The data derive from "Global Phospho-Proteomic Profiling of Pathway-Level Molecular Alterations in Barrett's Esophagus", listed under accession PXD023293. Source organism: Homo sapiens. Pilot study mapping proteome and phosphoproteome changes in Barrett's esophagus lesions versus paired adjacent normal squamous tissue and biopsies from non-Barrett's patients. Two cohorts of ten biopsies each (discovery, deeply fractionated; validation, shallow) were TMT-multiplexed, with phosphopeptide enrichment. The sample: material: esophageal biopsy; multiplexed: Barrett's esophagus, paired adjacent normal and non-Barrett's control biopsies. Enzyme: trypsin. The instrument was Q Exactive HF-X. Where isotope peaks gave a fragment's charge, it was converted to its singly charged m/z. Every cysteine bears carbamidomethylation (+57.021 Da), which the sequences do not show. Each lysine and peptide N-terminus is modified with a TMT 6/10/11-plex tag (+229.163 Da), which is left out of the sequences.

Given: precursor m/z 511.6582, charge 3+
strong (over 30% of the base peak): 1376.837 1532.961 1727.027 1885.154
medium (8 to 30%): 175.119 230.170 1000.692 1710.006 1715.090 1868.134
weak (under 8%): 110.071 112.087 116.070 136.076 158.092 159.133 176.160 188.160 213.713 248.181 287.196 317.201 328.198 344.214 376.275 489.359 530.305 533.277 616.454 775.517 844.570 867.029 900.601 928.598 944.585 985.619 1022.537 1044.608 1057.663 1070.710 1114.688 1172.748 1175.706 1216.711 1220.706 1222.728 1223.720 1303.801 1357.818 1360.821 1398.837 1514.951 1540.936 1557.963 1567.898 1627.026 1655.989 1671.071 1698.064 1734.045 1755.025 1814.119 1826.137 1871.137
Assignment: SSEPGKLK (confidence 90%)
PTMs: only the fixed ones | Chemical formula: C60[13C]12H124N13[15N]3O19 | Precursor error: -0.9 ppm | Matched intensity: 23% | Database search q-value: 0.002 | Protein's organism: Homo sapiens | Residues the ladder does not order: S2-E3, P4-K6
Marked peaks:
mz,ion
376.275,y1
489.359,y2
1000.692,y5
317.201,b1
533.277,b3
1044.608,b6
1532.961,p
230.170,intact tag